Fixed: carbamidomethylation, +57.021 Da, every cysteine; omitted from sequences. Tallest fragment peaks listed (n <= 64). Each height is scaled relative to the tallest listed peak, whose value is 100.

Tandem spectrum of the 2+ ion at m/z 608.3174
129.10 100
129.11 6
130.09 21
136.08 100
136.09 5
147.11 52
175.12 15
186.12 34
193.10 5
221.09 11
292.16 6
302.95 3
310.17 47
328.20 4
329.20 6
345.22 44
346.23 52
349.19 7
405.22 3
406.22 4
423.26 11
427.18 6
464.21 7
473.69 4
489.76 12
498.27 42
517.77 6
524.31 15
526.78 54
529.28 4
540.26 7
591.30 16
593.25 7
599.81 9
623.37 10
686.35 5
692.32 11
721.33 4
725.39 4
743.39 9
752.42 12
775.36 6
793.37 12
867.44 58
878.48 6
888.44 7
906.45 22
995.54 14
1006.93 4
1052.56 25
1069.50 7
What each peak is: {"y1 +K": 147.11, "y2 +Y": 310.17, "y3 +L": 423.26, "y4 +T": 524.31, "y5 +V": 623.37, "y6 +E": 752.42, "y7 +D": 867.44, "y8 +K": 995.54, "y8++": 498.27, "y9 +G": 1052.56, "y9++": 526.78, "b2 +YG": 221.09, "b3 +K": 349.19, "b4 +D": 464.21, "b5 +E": 593.25, "b6 +V": 692.32, "b7 +T": 793.37, "b8 +L": 906.45, "y1-H2O": 129.10, "y1-NH3": 130.09, "y2-H2O": 292.16, "y8-NH3++": 489.76, "y9-H2O++": 517.77, "b7-H2O": 775.36, "b8-H2O": 888.44, "a2": 193.10, "precursor-NH3++": 599.81, "GK internal": 186.12, "immonium Y": 136.08}
Candidates:
- YGKDEVTLYK [0.99]
Mods: none | Calculated mass: 1214.6183 Da | Intensity explained: 77% | Cleavages seen: 9 of 9 | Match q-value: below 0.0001 | Order not fixed by the main ion series: none

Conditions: Taxonomy: Caenorhabditis elegans. Conditions of this sample: material: embryos; treatment: heat stress (26 °C); extract: GFP-Trap immunoprecipitation. The sample was digested using trypsin. Instrument: Orbitrap Exploris 480, HCD.